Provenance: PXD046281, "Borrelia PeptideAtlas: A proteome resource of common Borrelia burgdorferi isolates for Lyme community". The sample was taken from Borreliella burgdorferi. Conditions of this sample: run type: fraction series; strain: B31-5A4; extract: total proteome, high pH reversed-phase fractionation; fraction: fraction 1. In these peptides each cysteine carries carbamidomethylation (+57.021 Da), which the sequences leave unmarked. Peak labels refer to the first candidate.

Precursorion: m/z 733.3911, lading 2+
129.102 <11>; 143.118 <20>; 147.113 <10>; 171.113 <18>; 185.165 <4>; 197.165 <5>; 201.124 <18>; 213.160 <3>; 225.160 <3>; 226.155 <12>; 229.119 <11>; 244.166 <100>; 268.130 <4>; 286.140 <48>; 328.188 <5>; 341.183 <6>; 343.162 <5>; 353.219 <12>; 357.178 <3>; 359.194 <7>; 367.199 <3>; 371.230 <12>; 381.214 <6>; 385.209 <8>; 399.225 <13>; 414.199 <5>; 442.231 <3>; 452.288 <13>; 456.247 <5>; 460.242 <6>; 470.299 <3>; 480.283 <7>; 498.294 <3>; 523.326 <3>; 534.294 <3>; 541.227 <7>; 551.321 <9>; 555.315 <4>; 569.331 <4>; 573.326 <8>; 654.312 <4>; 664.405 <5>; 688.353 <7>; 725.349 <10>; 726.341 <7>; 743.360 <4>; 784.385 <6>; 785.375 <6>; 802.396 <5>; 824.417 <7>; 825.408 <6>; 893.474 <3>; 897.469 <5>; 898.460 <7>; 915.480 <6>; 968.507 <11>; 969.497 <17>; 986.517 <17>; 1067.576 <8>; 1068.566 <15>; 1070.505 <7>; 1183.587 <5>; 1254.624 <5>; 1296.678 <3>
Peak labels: -
Ranked matches: not identified